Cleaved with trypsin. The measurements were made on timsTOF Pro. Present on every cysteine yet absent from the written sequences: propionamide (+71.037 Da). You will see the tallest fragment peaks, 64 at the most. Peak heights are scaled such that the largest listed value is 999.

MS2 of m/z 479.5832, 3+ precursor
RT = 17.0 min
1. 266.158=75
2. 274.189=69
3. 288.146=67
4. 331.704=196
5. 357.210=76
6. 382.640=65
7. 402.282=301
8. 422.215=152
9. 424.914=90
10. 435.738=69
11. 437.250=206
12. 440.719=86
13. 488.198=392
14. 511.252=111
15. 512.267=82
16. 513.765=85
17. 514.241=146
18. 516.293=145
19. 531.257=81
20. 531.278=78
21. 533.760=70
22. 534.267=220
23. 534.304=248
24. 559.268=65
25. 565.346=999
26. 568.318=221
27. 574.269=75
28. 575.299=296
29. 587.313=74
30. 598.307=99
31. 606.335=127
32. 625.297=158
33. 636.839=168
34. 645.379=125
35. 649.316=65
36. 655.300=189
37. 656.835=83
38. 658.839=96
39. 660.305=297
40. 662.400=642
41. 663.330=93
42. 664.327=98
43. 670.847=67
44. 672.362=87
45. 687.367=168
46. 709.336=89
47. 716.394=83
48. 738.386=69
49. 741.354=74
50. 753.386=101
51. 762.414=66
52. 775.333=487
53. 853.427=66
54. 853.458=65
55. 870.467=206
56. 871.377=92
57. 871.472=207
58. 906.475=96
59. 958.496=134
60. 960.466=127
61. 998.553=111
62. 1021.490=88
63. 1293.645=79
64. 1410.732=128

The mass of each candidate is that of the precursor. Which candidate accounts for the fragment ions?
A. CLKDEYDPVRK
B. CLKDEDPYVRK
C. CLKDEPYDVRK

Answer: B
The number of matched b and y ions is 7 for A, 11 for B and 7 for C.

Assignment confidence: confident
Peak labels: 402.282: y3, 565.346: y4, 662.400: y5, 331.704: y5++, 906.475: y7, 1021.490: y8, 511.252: y8++, 575.299: y9++, 531.257: b4, 660.305: b5, 775.333: b6, 645.379: y5-NH3, 514.241: b4-NH3, 488.198: int. KDED, 516.293: int. PYVR